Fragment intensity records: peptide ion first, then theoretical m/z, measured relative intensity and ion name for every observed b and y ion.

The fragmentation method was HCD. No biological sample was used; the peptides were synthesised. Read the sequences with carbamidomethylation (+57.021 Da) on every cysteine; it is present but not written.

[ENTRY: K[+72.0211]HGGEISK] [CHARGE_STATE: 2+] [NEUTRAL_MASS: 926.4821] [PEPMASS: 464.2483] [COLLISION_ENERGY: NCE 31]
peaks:
- 147.113:999 [y1]
- 234.145:21 [y2]
- 238.639:11 [y4 2+]
- 295.661:8 [y6 2+]
- 338.182:218 [b2]
- 347.229:22 [y3]
- 364.190:270 [y7 2+]
- 391.196:25 [b7 2+]
- 395.204:48 [b3]
- 476.271:539 [y4]
- 533.293:128 [y5]
- 581.268:44 [b5]
- 590.314:360 [y6]
- 694.352:3 [b6]
- 727.373:85 [y7]
- 781.384:75 [b7]
END

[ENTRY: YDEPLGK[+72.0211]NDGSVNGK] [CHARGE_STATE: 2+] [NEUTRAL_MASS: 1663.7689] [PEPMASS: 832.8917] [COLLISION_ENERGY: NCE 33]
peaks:
- 147.113:115 [y1]
- 204.134:300 [y2]
- 279.098:718 [b2]
- 318.177:540 [y3]
- 408.140:175 [b3]
- 417.246:155 [y4]
- 504.278:83 [y5]
- 505.193:90 [b4]
- 561.299:353 [y6]
- 580.799:56 [y11 2+]
- 618.277:26 [b5]
- 629.325:844 [y12 2+]
- 676.326:232 [y7]
- 790.369:586 [y8]
- 875.415:37 [b7]
- 990.485:211 [y9]
- 1047.506:999 [y10]
- 1160.591:276 [y11]
- 1257.643:575 [y12]
- 1386.686:30 [y13]
- 1501.713:20 [y14]
END

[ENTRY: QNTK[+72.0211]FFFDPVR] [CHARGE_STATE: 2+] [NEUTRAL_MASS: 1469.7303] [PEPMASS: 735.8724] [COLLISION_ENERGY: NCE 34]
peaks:
- 175.119:248 [y1]
- 243.109:82 [b2]
- 344.156:86 [b3]
- 371.240:999 [y3]
- 486.267:85 [y4]
- 633.336:177 [y5]
- 780.404:366 [y6]
- 927.472:498 [y7]
- 1127.588:183 [y8]
- 1228.636:196 [y9]
- 1342.679:27 [y10]
END

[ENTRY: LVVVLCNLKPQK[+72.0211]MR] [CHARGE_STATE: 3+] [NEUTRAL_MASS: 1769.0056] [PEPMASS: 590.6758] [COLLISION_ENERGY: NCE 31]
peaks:
- 175.119:217 [y1]
- 213.160:999 [b2]
- 306.159:44 [y2]
- 312.228:198 [b3]
- 366.197:80 [y5 2+]
- 411.297:12 [b4]
- 430.245:5 [y6 2+]
- 506.276:45 [y3]
- 543.808:62 [y8 2+]
- 634.334:19 [y4]
- 680.365:13 [y10 2+]
- 729.900:7 [y11 2+]
- 731.387:890 [y5]
- 732.934:2 [b12 2+]
- 779.434:2 [y12 2+]
- 828.968:7 [y13 2+]
- 859.482:232 [y6]
- 972.566:70 [y7]
- 1086.609:85 [y8]
END

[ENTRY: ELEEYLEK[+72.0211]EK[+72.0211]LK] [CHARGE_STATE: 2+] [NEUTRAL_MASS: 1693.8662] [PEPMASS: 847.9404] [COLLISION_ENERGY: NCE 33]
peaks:
- 147.113:999 [y1]
- 243.134:629 [b2]
- 260.197:275 [y2]
- 372.177:213 [b3]
- 460.313:365 [y3]
- 589.356:507 [y4]
- 789.472:785 [y5]
- 918.514:910 [y6]
- 1031.598:903 [y7]
- 1194.662:671 [y8]
- 1323.704:337 [y9]
END

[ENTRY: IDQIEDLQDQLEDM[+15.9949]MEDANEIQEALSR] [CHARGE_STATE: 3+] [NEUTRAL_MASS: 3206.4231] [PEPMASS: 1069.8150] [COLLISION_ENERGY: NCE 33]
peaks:
- 175.119:218 [y1]
- 229.118:203 [b2]
- 262.151:389 [y2]
- 357.177:999 [b3]
- 375.235:267 [y3]
- 446.272:481 [y4]
- 470.261:199 [b4]
- 575.315:341 [y5]
- 599.304:138 [b5]
- 703.373:790 [y6]
- 714.330:419 [b6]
- 816.457:548 [y7]
- 827.415:169 [b7]
- 945.500:446 [y8]
- 955.473:276 [b8]
- 1059.543:354 [y9]
- 1130.580:377 [y10]
- 1245.607:465 [y11]
- 1374.650:465 [y12]
END

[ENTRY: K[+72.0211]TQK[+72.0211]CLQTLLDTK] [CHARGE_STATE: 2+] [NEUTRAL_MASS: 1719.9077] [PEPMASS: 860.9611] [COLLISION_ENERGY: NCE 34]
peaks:
- 147.113:271 [y1]
- 248.160:564 [y2]
- 302.171:288 [b2]
- 363.187:413 [y3]
- 430.230:315 [b3]
- 476.271:741 [y4]
- 589.356:208 [y5]
- 630.346:164 [b4]
- 690.403:371 [y6]
- 818.462:999 [y7]
- 931.546:271 [y8]
- 1132.567:63 [b8]
- 1473.762:64 [b11]
END

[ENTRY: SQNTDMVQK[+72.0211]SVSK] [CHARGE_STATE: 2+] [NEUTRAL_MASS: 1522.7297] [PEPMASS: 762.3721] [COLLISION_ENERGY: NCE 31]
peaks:
- 147.113:178 [y1]
- 216.098:999 [b2]
- 234.145:267 [y2]
- 330.141:125 [b3]
- 333.213:76 [y3]
- 374.714:5 [y6 2+]
- 420.245:412 [y4]
- 431.188:93 [b4]
- 546.215:58 [b5]
- 547.282:15 [y9 2+]
- 620.361:268 [y5]
- 677.256:9 [b6]
- 718.856:19 [y12 2+]
- 748.420:338 [y6]
- 776.324:51 [b7]
- 847.488:220 [y7]
- 904.383:7 [b8]
- 978.529:178 [y8]
- 1093.556:321 [y9]
- 1194.604:189 [y10]
- 1308.646:300 [y11]
END

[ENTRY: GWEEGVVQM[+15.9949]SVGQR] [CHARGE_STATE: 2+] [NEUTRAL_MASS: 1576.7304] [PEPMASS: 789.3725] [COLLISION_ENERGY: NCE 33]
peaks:
- 175.119:503 [y1]
- 244.108:885 [b2]
- 303.178:138 [y2]
- 360.199:999 [y3]
- 373.151:312 [b3]
- 459.267:449 [y4]
- 502.193:339 [b4]
- 546.299:939 [y5]
- 559.215:140 [b5]
- 658.283:24 [b6]
END

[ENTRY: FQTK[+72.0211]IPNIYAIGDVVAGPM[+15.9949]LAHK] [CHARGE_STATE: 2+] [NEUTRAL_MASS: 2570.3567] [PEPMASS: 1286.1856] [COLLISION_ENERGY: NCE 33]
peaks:
- 276.134:999 [b2]
- 284.172:169 [y2]
- 355.209:47 [y3]
- 377.182:344 [b3]
- 468.293:82 [y4]
- 577.298:547 [b4]
- 577.305:547 [y11 2+]
- 690.382:125 [b5]
- 712.381:170 [y6]
- 769.403:351 [y7]
- 840.440:357 [y8]
- 939.508:114 [y9]
- 998.040:75 [y19 2+]
- 1038.576:179 [y10]
- 1148.622:74 [y21 2+]
- 1153.603:79 [y11]
- 1210.625:326 [y12]
- 1323.709:80 [y13]
- 1394.746:163 [y14]
- 1557.809:189 [y15]
- 1881.989:309 [y18]
END